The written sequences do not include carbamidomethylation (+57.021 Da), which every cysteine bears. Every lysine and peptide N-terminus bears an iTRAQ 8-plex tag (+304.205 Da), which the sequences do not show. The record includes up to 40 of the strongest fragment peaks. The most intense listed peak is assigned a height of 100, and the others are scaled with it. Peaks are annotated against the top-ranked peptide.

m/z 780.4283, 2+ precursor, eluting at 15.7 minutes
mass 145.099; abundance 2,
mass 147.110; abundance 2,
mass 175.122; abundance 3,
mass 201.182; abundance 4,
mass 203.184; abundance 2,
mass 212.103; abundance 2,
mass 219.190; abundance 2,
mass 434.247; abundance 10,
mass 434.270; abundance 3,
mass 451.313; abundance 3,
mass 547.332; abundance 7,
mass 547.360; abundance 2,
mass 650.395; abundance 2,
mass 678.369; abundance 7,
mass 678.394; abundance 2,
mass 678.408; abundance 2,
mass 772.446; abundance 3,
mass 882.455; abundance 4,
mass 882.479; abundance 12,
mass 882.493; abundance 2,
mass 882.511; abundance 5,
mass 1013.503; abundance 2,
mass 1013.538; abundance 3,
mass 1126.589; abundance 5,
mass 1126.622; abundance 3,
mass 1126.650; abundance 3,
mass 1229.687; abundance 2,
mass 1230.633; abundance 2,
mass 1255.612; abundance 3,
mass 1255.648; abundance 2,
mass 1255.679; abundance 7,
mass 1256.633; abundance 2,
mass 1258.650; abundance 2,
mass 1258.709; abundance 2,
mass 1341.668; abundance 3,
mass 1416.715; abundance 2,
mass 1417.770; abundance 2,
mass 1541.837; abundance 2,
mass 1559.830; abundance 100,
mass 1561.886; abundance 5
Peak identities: 882.479 -> y9; 1013.503 -> y10; 1126.589 -> y11; 434.247 -> b1; 547.332 -> b2; 678.369 -> b3; 1559.830 -> prec
Peptide call: ELMPGGVNSPVR, very likely, 90%
Molecular formula: C60[13C]7H114N19[15N]O20S | Monoisotopic mass: 1558.8444 Da | Precursor mass error: -1.5 ppm | Share of listed intensity explained: 61% | Taxon: Arachis hypogaea | Precursor neutral mass: 1558.842 Da | Residues whose order the peaks leave open: P4-R12

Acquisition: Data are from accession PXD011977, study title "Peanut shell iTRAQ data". This one is from Arachis hypogaea. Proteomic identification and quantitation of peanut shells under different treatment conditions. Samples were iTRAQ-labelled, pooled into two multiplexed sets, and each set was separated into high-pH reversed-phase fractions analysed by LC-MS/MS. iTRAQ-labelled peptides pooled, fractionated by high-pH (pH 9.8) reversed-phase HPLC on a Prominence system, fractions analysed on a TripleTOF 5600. Conditions of this sample: run type: fraction series; material: shell; extract: high-pH reversed-phase peptide fraction; itraq channels: mixed treatment conditions. The proteins had been digested by trypsin. The instrument was TripleTOF 5600.